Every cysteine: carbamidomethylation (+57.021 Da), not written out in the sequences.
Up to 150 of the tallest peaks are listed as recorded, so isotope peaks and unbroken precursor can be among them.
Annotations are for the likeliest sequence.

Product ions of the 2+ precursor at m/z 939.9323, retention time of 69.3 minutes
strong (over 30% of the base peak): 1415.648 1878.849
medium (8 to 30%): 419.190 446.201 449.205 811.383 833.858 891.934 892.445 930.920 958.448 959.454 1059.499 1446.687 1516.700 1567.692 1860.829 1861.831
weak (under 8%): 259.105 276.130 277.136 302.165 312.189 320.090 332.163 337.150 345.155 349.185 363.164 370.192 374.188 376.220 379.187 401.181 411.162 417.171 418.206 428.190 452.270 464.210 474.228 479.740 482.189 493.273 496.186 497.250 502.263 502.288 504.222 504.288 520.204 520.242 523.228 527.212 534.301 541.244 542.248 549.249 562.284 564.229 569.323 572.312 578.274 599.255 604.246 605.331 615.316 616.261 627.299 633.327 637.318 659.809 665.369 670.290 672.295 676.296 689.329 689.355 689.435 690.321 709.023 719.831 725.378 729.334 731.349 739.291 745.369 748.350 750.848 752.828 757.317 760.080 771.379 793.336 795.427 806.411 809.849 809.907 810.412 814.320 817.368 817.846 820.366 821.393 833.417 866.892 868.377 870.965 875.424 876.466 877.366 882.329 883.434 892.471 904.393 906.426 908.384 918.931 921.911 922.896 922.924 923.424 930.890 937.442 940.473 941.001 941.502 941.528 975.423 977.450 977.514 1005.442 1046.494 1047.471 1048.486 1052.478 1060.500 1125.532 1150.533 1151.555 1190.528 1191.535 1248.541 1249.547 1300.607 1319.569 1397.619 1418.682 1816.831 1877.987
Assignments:
| m/z | ion |
|---|---|
| 637.318 | y5 |
| 811.383 | y7 +SS |
| 958.448 | y8 +F |
| 1059.499 | y9 +T |
| 1190.528 | y10 +M |
| 659.809 | y11^2+ +Q |
| 1415.648 | y12 +P |
| 1516.700 | y13 +T |
| 276.130 | b2 +FQ |
| 363.164 | b3 +S |
| 464.210 | b4 +T |
| 689.329 | b6 +PQ |
| 820.366 | b7 +M |
| 504.288 | y4-H2O |
| 1300.607 | y11-H2O |
| 1397.619 | y12-H2O |
| 259.105 | b2-NH3 |
| 345.155 | b3-H2O |
| 446.201 | b4-H2O |
| 672.295 | b6-NH3 |
| 904.393 | b8-NH3 |
| 930.920 | p-H2O^2+ |
| 1878.849 | p |
| 277.136 | b2 M+1 |
| 959.454 | y8 M+1 |
| 1060.500 | y9 M+1 |
| 1191.535 | y10 M+1 |
Peptide: FQSTPQMTFSSDFEVK (prob. 99%)
Mods: none; Chemical formula: C84H123N19O28S; Mass error: -0.3 ppm; Matched intensity: 46%; Observed mass: 1877.850 Da; Order not fixed by the main ion series: F1-Q2, D12-K16

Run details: Protease used: trypsin. The instrument in this experiment was timsTOF Pro.